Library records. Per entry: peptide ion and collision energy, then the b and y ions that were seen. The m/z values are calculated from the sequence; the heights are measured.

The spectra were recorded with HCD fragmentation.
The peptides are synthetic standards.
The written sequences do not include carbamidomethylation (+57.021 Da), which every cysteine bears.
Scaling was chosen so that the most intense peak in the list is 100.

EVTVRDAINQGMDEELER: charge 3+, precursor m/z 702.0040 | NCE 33
175.119 23 y1
229.118 12 b2
304.162 9 y2
330.166 2 b3
386.203 2 b7++
417.246 23 y3
546.288 27 y4
563.796 7 b10++
585.336 4 b5
592.307 8 b11++
675.331 43 y5
700.362 8 b6
771.400 32 b7
790.358 90 y6
884.484 41 b8
887.923 7 y15++
921.398 35 y7
938.447 56 y16++
978.420 100 y8
987.981 2 y17++
998.527 28 b9
1106.478 8 y9
1126.585 5 b10
1183.607 8 b11
1220.521 12 y10

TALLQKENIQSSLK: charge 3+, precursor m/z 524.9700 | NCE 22
173.092 34 b2
286.176 13 b3
399.260 3 b4
434.261 3 y4
449.753 2 b8++
506.295 2 b9++
523.796 6 y9++
562.320 7 y5
587.825 21 y10++
644.367 50 y11++
675.404 2 y6
700.909 100 y12++
736.428 8 y13++
789.446 1 y7
898.499 1 b8
918.489 1 y8

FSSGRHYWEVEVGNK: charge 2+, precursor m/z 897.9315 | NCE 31
147.113 23 y1
235.108 2 b2
261.156 39 y2
318.177 91 y3
417.246 74 y4
511.236 15 b8++
535.262 24 b5
546.288 38 y5
562.275 7 y9++
575.757 66 b9++
625.291 44 b10++
645.357 22 y6
672.321 15 b6
689.812 100 b11++
737.365 3 y12++
739.347 24 b12++
767.857 17 b13++
774.399 16 y7
780.881 6 y13++
824.397 7 y14++
824.879 19 b14++
835.385 31 b7
960.479 12 y8
1021.464 24 b8
1123.542 10 y9
1150.506 42 b9
1249.575 30 b10
1260.601 8 y10
1378.617 65 b11
1477.686 24 b12
1534.707 15 b13
1648.750 5 b14

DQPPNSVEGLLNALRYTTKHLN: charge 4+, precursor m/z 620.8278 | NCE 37
133.061 100 y1
244.093 76 b2
246.145 7 y2
383.204 41 y3
511.299 5 y4
552.241 7 b5
573.325 7 y9++
608.844 11 y10++
612.346 5 y5
639.273 14 b6
665.865 32 y11++
713.394 5 y6
714.055 13 y19+++
722.407 32 y12++
738.342 6 b7
746.406 80 y20+++
778.949 7 y13++
807.460 32 y14++
871.981 29 y15++
1022.053 7 y18++

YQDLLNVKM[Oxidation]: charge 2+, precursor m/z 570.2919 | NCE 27
166.053 83 y1
292.129 50 b2
294.148 33 y2
393.217 12 y3
407.156 28 b3
488.760 9 y8++
507.260 27 y4
520.240 10 b4
620.344 28 y5
633.324 3 b5
733.428 19 y6
747.367 5 b6
846.436 5 b7
848.455 100 y7
974.531 18 b8
976.513 9 y8

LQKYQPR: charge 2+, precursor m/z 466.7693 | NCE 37
175.119 69 y1
242.150 11 b2
272.172 53 y2
400.230 24 y3
563.294 76 y4
691.389 100 y5
819.447 10 y6

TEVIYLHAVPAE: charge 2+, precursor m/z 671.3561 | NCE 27
148.060 7 y1
219.098 5 y2
231.098 38 b2
316.150 100 y3
330.166 19 b3
443.250 4 b4
464.250 3 b8++
556.311 2 y10++
606.313 4 b5
623.315 3 y6
719.397 2 b6
736.399 3 y7
856.456 6 b7
899.462 7 y8
927.493 24 b8
1012.546 10 y9
1026.562 70 b9
1111.615 10 y10
1194.652 3 b11

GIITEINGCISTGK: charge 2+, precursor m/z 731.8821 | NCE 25
147.113 29 y1
171.113 18 b2
204.134 16 y2
284.197 26 b3
305.182 15 y3
385.245 23 b4
392.214 36 y4
514.287 13 b5
590.287 15 y11++
627.371 13 b6
646.829 22 y12++
665.329 7 y6
703.371 12 y13++
722.350 48 y7
741.414 6 b7
836.393 67 y8
949.477 72 y9
1078.520 47 y10
1179.567 100 y11
1292.651 15 y12